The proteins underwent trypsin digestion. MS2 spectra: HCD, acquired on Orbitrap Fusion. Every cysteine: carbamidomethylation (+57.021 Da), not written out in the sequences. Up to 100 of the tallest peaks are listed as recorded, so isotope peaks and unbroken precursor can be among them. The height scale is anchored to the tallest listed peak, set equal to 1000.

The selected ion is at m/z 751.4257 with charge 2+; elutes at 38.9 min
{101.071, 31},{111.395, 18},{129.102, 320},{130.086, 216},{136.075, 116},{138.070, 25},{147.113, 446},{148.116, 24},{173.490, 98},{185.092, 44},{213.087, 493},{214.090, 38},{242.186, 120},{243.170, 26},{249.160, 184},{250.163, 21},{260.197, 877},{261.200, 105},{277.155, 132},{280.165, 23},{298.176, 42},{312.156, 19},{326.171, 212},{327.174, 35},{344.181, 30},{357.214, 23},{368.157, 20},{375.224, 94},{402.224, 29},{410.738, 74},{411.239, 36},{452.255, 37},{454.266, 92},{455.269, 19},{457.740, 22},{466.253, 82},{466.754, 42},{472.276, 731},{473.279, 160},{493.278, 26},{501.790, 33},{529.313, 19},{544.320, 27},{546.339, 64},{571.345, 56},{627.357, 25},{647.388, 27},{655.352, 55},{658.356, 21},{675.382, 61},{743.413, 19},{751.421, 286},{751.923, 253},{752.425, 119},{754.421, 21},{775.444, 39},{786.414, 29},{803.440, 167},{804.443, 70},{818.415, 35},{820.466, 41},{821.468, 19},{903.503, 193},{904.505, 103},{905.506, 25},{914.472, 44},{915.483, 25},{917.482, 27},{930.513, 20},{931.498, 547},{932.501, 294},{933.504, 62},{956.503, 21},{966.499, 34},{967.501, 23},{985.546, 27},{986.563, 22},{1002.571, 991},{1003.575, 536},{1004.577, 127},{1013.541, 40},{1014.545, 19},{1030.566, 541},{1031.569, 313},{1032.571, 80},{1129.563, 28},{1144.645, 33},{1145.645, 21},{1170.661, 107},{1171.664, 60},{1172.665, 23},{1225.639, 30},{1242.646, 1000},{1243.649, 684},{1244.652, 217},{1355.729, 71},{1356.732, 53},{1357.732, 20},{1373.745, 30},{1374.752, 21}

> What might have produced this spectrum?
LYLREQQVPDLK
How sure: 99%
Runners-up: -

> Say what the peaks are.
m/z 101.071: imm. Q
m/z 129.102: y1-H2O
m/z 130.086: y1-NH3
m/z 136.075: imm. Y
m/z 147.113: y1
m/z 148.116: y1 13C
m/z 185.092: internal-PD-CO
m/z 213.087: internal-PD
m/z 214.090: internal-PD 13C
m/z 242.186: y2-H2O
m/z 243.170: y2-NH3
m/z 249.160: a2
m/z 250.163: a2 13C
m/z 260.197: y2
m/z 261.200: y2 13C
m/z 277.155: b2
m/z 312.156: internal-VPD
m/z 326.171: internal-PDL
m/z 327.174: internal-PDL 13C
m/z 357.214: y3-H2O
m/z 375.224: y3
m/z 402.224: b6^2
m/z 454.266: y4-H2O
m/z 455.269: y4-H2O 13C
m/z 457.740: b7-NH3^2
m/z 466.253: b7^2
m/z 466.754: b7^2 13C
m/z 472.276: y4
m/z 473.279: y4 13C
m/z 529.313: b4-NH3
m/z 546.339: b4
m/z 571.345: y5
m/z 647.388: a5
m/z 658.356: b5-NH3
m/z 675.382: b5
m/z 751.421: precursor^2
m/z 751.923: precursor^2 13C
m/z 752.425: precursor^2 13C2
m/z 775.444: a6
m/z 786.414: b6-NH3
m/z 803.440: b6
m/z 804.443: b6 13C
m/z 903.503: a7
m/z 904.505: a7 13C
m/z 905.506: a7 13C2
m/z 914.472: b7-NH3
m/z 915.483: b7-NH3 13C
m/z 931.498: b7
m/z 932.501: b7 13C
m/z 933.504: b7 13C2
m/z 956.503: y8
m/z 1002.571: a8
m/z 1003.575: a8 13C
m/z 1004.577: a8 13C2
m/z 1013.541: b8-NH3
m/z 1014.545: b8-NH3 13C
m/z 1030.566: b8
m/z 1031.569: b8 13C
m/z 1032.571: b8 13C2
m/z 1242.646: b10
m/z 1243.649: b10 13C
m/z 1244.652: b10 13C2
m/z 1355.729: b11
m/z 1356.732: b11 13C
m/z 1357.732: b11 13C2

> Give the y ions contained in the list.
y1, y2, y3, y4, y5 and y8.